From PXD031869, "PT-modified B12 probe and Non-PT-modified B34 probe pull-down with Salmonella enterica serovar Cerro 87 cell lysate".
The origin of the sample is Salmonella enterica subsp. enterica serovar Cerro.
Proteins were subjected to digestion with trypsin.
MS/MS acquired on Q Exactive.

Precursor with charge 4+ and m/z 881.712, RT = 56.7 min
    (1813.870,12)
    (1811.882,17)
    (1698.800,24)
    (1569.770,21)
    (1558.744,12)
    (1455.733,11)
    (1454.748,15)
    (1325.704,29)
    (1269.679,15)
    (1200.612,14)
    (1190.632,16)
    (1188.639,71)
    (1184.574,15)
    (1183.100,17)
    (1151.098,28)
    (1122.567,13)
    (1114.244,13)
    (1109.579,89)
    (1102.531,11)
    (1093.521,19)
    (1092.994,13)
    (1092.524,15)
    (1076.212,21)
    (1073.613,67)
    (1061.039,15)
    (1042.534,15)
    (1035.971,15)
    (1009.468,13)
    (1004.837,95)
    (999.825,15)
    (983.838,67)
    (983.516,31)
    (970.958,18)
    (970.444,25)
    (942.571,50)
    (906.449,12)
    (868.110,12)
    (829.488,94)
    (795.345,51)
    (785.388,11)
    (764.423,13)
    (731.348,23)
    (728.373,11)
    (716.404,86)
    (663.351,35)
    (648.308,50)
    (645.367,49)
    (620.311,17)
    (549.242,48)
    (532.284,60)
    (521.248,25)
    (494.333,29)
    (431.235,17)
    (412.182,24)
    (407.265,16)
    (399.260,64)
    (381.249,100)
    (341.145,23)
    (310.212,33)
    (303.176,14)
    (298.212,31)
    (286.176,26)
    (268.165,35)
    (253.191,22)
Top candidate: ALITLPENAHVM[+15.9949]PPLVIEDEHDMLLAITQAGR
Confidence: leaning
Could also be: ALITLPENSHVMPPLVIEDEHDMLLAITQAGR (doubtful)
Precursor neutral mass: 3522.819 Da
Assignments (first sequence): b4-18 (381.25), y27(3+) (1004.84), y8 (829.49), y20(2+) (1109.58), y7 (716.40), y11 (1188.64), y10 (1073.61), b4 (399.26), y5 (532.28), internal PENAHV (648.31), y9 (942.57), y6 (645.37), internal PENAH (549.24), y12(2+) (663.35), internal AIT-18 (268.17), internal PLV (310.21), b3 (298.21), b5-18 (494.33), y12 (1325.70), y21-64(2+) (1151.10), internal AIT (286.18), y15 (1698.80), internal PENA (412.18), internal PEN (341.15), y14 (1569.77), y29(3+) (1076.21), y16 (1811.88), y4 (431.24), y21(2+) (1183.10), internal PPLV (407.27), y28(3+) (1042.53), y13 (1454.75), y3 (303.18), y16(2+) (906.45), y14(2+) (785.39)